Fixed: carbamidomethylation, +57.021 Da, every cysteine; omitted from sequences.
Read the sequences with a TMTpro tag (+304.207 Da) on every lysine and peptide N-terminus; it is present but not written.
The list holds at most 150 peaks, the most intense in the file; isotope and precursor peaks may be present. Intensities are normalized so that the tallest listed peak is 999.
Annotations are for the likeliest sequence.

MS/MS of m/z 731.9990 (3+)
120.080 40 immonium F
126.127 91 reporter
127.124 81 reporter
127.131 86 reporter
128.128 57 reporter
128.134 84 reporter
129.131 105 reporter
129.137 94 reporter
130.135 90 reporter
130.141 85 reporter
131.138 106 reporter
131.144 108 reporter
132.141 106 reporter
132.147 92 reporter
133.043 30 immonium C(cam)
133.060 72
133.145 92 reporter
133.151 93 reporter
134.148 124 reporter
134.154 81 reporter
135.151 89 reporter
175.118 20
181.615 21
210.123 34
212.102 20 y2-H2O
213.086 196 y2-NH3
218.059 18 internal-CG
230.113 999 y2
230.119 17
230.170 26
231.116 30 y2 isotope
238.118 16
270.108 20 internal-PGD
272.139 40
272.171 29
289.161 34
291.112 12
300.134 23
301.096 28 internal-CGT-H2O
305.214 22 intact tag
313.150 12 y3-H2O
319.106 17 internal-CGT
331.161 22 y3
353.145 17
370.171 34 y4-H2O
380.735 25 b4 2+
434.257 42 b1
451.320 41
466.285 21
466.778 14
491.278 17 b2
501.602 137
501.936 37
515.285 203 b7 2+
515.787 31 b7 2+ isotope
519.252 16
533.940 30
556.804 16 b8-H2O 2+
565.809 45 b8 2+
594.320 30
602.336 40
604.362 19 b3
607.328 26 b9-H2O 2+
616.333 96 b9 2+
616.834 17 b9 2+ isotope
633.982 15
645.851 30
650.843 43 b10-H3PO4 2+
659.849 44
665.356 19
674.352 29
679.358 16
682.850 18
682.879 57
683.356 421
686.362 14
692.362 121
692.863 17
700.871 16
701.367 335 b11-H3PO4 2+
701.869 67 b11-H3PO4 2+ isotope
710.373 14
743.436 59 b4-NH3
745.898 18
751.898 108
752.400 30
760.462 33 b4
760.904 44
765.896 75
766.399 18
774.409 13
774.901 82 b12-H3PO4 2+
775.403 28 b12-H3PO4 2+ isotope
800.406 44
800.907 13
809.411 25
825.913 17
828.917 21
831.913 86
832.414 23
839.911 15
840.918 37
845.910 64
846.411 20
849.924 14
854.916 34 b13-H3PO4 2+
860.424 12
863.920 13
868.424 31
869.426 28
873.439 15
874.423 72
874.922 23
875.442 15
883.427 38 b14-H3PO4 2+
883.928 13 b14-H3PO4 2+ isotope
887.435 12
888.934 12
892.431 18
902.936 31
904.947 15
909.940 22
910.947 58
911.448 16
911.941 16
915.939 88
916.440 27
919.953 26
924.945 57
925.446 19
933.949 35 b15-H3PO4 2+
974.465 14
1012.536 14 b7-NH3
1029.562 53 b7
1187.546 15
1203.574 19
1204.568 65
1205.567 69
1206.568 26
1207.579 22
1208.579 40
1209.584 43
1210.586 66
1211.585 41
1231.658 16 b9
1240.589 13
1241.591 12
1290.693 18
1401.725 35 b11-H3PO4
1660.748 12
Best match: EGLRPGDTTS[+79.9663]TFCGTPN, 0.50 / EGLRPGDTTST[+79.9663]FCGTPN, 0.40
The peaks do not settle the modification site.
Precursor neutral mass: 2192.975 Da

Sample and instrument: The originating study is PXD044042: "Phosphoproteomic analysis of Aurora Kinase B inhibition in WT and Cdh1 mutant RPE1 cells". Species of origin: Homo sapiens. The study asks how inhibition of Aurora kinase B with barasertib changes protein phosphorylation in wild-type and Cdh1 mutant RPE1 cells. Conditions were multiplexed with TMT16 labelling, and phosphopeptides were enriched and analysed; both runs hold the pooled labelled mix. Recorded for this sample: strain: RPE1; material: cells; tmt mix: wild type and Cdh1 mutant, barasertib and untreated. The protease here was trypsin. Spectra were recorded on Orbitrap Eclipse using HCD fragmentation.